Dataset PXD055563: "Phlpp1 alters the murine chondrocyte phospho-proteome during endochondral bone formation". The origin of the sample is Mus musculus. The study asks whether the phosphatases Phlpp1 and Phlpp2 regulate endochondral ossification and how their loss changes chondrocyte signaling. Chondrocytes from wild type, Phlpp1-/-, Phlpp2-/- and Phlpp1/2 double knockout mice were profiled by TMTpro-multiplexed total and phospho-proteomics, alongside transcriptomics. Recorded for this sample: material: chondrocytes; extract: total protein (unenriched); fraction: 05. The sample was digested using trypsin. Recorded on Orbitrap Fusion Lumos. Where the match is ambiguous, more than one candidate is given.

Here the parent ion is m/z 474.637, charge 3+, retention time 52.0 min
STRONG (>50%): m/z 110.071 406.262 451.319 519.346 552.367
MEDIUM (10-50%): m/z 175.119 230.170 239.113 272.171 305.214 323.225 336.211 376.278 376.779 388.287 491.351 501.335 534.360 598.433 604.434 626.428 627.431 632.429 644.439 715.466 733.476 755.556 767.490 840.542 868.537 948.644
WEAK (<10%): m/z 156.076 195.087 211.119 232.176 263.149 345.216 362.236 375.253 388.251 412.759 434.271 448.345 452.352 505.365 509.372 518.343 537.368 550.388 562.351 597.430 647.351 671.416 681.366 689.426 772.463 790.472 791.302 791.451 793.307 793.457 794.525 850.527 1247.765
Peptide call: (tmtpro)-TLITHTK(tmtpro)
Match probability: 99%
Share of listed intensity explained: 56%; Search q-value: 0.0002; Observed mass: 1420.889 Da
Annotation: 110.071 -> immonium H; 211.119 -> internal-TH-CO; 239.113 -> internal-TH; 305.214 -> whole tag; 336.211 -> y3-H2O 2+; 345.216 -> y3 2+; 406.262 -> b1; 451.319 -> y1; 491.351 -> a2; 501.335 -> b2-H2O; 519.346 -> b2; 534.360 -> y2-H2O; 552.367 -> y2; 604.434 -> a3; 632.429 -> b3; 671.416 -> y3-H2O; 689.426 -> y3; 715.466 -> b4-H2O; 733.476 -> b4; 772.463 -> y4-H2O; 790.472 -> y4